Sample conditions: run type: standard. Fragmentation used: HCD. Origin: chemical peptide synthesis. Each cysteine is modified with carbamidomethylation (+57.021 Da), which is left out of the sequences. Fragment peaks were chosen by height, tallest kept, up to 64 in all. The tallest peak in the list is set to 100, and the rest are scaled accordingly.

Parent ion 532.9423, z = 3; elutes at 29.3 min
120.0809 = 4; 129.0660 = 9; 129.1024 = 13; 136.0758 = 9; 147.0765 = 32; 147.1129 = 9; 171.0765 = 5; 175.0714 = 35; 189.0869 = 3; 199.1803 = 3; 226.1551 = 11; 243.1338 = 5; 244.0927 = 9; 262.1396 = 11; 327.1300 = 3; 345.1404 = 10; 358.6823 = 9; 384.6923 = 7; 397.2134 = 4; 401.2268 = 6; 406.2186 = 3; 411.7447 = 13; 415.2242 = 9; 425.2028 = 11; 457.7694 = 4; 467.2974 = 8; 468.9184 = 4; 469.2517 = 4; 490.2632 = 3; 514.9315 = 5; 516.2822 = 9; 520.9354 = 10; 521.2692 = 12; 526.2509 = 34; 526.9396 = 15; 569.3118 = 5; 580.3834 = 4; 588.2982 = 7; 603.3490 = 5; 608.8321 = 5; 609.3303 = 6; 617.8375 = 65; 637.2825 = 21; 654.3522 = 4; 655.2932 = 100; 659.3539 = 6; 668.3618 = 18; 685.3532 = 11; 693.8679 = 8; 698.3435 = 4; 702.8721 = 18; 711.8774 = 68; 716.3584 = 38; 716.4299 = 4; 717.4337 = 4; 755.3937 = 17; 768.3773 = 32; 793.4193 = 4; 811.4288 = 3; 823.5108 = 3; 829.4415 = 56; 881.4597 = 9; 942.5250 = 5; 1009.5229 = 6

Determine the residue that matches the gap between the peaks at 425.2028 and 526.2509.
The match is threonine (T): gap 101.0481, residue mass 101.0477.

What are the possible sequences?
SSSTPKQLIETYDK (prob. 99%)

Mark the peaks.
y1 147.11, y2 262.14, y3 425.20, y4 526.25, y5 655.29, y6 768.38, y6++ 384.69, y7 881.46, y8 1009.52, y9++ 569.31, y10++ 617.84, y11++ 668.36, y12++ 711.88, y13++ 755.39, b2 175.07, b6 588.30, b7 716.36, b7++ 358.68, b8 829.44, b8++ 415.22, b9 942.53, y1-H2O 129.10, y5-H2O 637.28, y10-H2O++ 608.83, y10-NH3++ 609.33, y11-H2O++ 659.35, y12-H2O++ 702.87, b3-H2O 244.09, b4-H2O 345.14, b7-H2O 698.34, b8-H2O 811.43, b8-H2O++ 406.22, a2 147.08, parent-H2O+++ 526.94, internal ST-H2O 171.08, internal ST 189.09, internal PK 226.16, internal IE 243.13, internal PKQL 467.30, internal PKQLI 580.38, imm(Y) 136.08